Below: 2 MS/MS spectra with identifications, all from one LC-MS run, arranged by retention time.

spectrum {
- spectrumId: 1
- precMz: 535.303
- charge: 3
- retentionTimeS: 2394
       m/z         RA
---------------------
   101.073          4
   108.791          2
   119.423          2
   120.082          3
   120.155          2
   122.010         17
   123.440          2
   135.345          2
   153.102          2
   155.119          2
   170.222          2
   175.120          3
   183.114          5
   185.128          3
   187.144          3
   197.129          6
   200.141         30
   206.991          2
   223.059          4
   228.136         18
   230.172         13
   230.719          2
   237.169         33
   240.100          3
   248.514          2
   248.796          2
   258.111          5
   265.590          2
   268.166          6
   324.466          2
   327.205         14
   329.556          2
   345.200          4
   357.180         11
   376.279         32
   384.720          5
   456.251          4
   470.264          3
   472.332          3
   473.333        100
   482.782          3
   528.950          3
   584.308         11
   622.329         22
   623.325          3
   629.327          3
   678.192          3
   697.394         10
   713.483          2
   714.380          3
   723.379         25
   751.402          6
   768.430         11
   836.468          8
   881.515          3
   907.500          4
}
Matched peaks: 376.279 [y1], 473.333 [y2], 237.169 [y2(2+)], 622.329 [y3], 723.379 [y4], 836.468 [y5], 907.500 [y6], 228.136 [b2], 327.205 [b3], 456.251 [b4], 584.308 [b5], 697.394 [b6], 768.430 [b7], 881.515 [b8], 751.402 [b7-NH3], 200.141 [a2], 185.128 [IA internal], 240.100 [EQ-H2O internal], 258.111 [EQ internal], 357.180 [VEQ internal], 470.264 [LVEQ internal], 101.073 [imm Q], 230.172 [tag ion]
Peptide call: NLVEQIAITC[+45.9877]PK[+229.1629] - fairly confident

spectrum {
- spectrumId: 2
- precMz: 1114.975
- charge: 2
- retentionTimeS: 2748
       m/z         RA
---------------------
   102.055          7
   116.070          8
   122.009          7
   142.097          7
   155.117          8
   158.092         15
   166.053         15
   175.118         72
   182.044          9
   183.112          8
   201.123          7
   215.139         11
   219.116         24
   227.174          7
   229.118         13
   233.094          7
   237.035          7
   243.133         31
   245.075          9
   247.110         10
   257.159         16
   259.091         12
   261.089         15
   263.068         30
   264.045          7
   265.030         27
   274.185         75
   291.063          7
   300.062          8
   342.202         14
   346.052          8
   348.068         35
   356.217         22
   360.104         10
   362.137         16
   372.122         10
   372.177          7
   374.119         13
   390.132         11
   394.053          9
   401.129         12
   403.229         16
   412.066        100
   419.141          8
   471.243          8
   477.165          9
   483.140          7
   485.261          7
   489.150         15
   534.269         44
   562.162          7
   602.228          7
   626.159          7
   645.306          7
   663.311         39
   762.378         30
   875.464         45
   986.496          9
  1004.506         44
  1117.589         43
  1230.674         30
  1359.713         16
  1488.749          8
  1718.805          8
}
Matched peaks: 175.118 [y1], 274.185 [y2], 403.229 [y3], 534.269 [y4], 663.311 [y5], 762.378 [y6], 875.464 [y7], 1004.506 [y8], 1117.589 [y9], 1230.674 [y10], 1359.713 [y11], 1488.749 [y12], 1718.805 [y14], 265.030 [b2], 412.066 [b3], 626.159 [b5], 158.092 [y1-NH3], 257.159 [y2-NH3], 645.306 [y5-H2O], 986.496 [y8-H2O], 348.068 [b3-CH4SO], 394.053 [b3-H2O], 562.162 [b5-CH4SO], 122.009 [a1], 237.035 [a2], 201.123 [VE-CO internal], 215.139 [EL-CO internal], 219.116 [M[+15.9949]V-CO internal], 227.174 [LL internal], 229.118 [VE internal], 233.094 [EM-CO internal], 243.133 [EL internal], 245.075 [DE internal], 247.110 [M[+15.9949]V internal], 259.091 [EE internal], 261.089 [EM internal], 263.068 [DM[+15.9949] internal], 342.202 [ELV internal], 356.217 [ELL internal], 360.104 [DDE internal], 362.137 [DM[+15.9949]V internal], 372.122 [EME-H2O internal], 372.177 [EEL internal], 374.119 [DEE internal], 390.132 [EME internal], 471.243 [ELVE internal], 477.165 [DM[+15.9949]VD internal], 485.261 [EELL internal], 102.055 [imm E]
Peptide call: C[+45.9877]DM[+15.9949]VDDEELLELVEMEVR - fairly confident

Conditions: A single TMT-labelled proteomics run of an Erwinia sample, apparently testing acquisition settings (Top10 HCD, isolation width 2, stepped collision energy 45, 60 min gradient). Proteins were proteolysed with trypsin. Fragmentation was carried out by HCD.